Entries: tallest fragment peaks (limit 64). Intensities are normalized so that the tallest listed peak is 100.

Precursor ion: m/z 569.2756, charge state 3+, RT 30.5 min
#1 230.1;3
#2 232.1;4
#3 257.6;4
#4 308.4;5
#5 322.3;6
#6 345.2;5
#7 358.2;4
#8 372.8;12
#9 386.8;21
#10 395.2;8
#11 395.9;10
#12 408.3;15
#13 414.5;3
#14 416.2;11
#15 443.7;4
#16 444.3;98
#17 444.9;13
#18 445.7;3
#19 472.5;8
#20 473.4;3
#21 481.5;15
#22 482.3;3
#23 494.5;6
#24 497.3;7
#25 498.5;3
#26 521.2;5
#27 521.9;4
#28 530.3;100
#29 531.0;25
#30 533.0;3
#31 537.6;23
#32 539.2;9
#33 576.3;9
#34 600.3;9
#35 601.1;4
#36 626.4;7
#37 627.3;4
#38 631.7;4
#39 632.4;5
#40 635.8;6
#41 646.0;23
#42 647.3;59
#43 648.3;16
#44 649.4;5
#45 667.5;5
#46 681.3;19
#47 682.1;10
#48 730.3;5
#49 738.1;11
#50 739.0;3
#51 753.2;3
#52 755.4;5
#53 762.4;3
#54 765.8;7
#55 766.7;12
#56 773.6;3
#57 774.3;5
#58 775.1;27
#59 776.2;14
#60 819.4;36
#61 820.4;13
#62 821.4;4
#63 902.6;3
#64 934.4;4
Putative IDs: {"[TMT6plex]-QREEDGDAC[Carbamidomethyl]ALGR": 0.99}
Precursor error: -0.2 ppm; Bonds covered: 10 of 12; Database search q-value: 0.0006; From protein: Vesicle-fusing ATPase (PECAL_6P10320, A0A8J2X3U0); Residues: 92-104; Protein's organism: Pelagomonas calceolata
Peaks accounted for: y2 at 232.1, y3 at 345.2, b1 at 358.2, y7-H2O²⁺ at 372.8, b4²⁺ at 386.8, y4 at 416.2, b5²⁺ at 444.3, b2-NH3 at 497.3, b7²⁺ at 530.3, y5 at 576.3, b3-NH3 at 626.4, b3-NH3 iso1 at 627.3, b9²⁺ at 646.0, y6 at 647.3, y6 iso1 at 648.3, b10²⁺ at 681.3, b11²⁺ at 738.1, b4-NH3 at 755.4, y7 at 762.4, b12²⁺ at 766.7, y8 at 819.4, y8 iso1 at 820.4, y9 at 934.4

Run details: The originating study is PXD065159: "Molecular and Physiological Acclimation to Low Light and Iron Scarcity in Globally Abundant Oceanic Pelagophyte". Sample from Pelagomonas calceolata. The study examines how the marine pelagophyte Pelagomonas calceolata acclimates to combined iron and light limitation. Cultures grown at high or low light and iron replete, deplete, or iron-resupplied were sampled at day and night for TMT-labelled proteomics, pooled into five TMT 10-plex sets with internal reference channels and fractionated by high-pH chromatography. Recorded for this sample: strain: CCMP1756; material: cells; medium: Aquil synthetic seawater; mixed conditions: iron replete, deplete and resupply at high and low light, day and night, plus pooled reference; fraction: 4. Digestion protease: trypsin. Instrument: LTQ Orbitrap Velos, CID. Fragment tolerance: 0.5 m/z.